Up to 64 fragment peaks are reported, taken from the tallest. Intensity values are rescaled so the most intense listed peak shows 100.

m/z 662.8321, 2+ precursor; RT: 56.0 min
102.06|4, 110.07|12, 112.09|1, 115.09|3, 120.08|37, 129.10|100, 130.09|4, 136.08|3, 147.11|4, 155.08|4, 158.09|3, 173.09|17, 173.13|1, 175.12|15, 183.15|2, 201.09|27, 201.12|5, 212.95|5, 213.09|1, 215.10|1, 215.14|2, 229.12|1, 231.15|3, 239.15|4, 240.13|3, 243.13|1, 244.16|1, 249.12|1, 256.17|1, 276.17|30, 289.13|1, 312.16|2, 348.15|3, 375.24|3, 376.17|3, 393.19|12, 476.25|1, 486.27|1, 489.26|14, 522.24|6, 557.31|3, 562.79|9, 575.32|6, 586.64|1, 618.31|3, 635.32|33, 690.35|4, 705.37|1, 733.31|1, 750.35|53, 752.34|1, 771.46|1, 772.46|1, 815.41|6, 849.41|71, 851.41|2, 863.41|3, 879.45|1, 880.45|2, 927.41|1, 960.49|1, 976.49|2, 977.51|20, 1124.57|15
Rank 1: AEFKVDLESMR (99%)
Modifications: none
Calculated mass: 1323.6493 Da
Share of listed intensity explained: 69%
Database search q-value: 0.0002
Protein match: Fibrinogen C-terminal domain-containing protein (DPMN_008971, A0A9D4RXT6)
Protein positions: 14-24
Protein's organism: Dreissena polymorpha
Measured neutral mass: 1323.650 Da
Assigned peaks:
102.06|4 = imm(E), 110.07|12 = ?, 112.09|1 = imm(R-NH3), 115.09|3 = ?, 120.08|37 = imm(F), 129.10|100 = ?, 130.09|4 = ?, 136.08|3 = ?, 147.11|4 = ?, 155.08|4 = ?, 158.09|3 = y1-NH3, 173.09|17 = a2, 173.13|1 = ?, 175.12|15 = y1, 183.15|2 = ?, 201.09|27 = b2, 201.12|5 = ?, 212.95|5 = ?, 213.09|1 = ?, 215.10|1 = int. VD, 215.14|2 = int. LE-CO, 229.12|1 = int. DL, 231.15|3 = ?, 239.15|4 = ?, 240.13|3 = ?, 243.13|1 = int. LE, 244.16|1 = ?, 249.12|1 = ?, 256.17|1 = ?, 276.17|30 = int. FK, 289.13|1 = y2-NH3, 312.16|2 = ?, 348.15|3 = b3, 375.24|3 = int. FKV, 376.17|3 = y3-NH3, 393.19|12 = y3, 476.25|1 = b4, 486.27|1 = ?, 489.26|14 = y8²⁺, 522.24|6 = y4, 557.31|3 = b5-H2O, 562.79|9 = y9²⁺, 575.32|6 = b5, 586.64|1 = ?, 618.31|3 = y10-H2O²⁺, 635.32|33 = y5, 690.35|4 = b6, 705.37|1 = ?, 733.31|1 = y6-NH3, 750.35|53 = y6, 752.34|1 = ?, 771.46|1 = ?, 772.46|1 = ?, 815.41|6 = ?, 849.41|71 = y7, 851.41|2 = ?, 863.41|3 = ?, 879.45|1 = ?, 880.45|2 = ?, 927.41|1 = ?, 960.49|1 = y8-NH3, 976.49|2 = ?, 977.51|20 = y8, 1124.57|15 = y9

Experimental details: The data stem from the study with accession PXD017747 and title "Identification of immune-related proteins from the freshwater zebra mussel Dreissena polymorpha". Sampled organism(s): Dreissena polymorpha. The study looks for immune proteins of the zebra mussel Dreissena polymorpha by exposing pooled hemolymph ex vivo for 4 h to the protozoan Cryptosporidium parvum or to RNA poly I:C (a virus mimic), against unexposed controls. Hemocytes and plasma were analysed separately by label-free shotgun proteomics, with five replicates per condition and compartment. Digest: trypsin. Measurements were performed with Q Exactive HF as the instrument.